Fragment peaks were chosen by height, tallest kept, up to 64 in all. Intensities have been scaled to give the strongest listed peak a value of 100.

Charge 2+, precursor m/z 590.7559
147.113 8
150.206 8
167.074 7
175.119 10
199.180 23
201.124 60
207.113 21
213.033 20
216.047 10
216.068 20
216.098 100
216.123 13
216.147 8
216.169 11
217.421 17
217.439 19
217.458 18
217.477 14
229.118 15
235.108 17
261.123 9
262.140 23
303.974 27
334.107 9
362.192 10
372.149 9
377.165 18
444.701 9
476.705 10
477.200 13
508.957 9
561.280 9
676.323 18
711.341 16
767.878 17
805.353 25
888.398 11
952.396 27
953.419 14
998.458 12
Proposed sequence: DIM[Oxidation]EDAIDDK
Match confidence: firm, 99%
Molecular formula: C47H77N11O22S
Stretches of unproven order: D1-I2, A6-I7
Annotation: 201.124 = a2, 952.396 = y8, 805.353 = y7, 262.140 = y2, 676.323 = y6, 377.165 = y3, 229.118 = b2, 888.398 = y8-CH4SO, 476.705 = y8++, 561.280 = y5, 444.701 = y8-CH4SO++, 147.113 = y1

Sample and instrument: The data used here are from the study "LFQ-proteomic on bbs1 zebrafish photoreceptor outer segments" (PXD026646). Sample origin: Danio rerio. The sample: material: photoreceptor outer segments (retina); genotype: wild type sibling; time: adult, 5 months; extract: sucrose gradient enriched outer segments. The proteins had been digested by trypsin. The mass spectrometer used was Q Exactive HF, with HCD as the fragmentation method.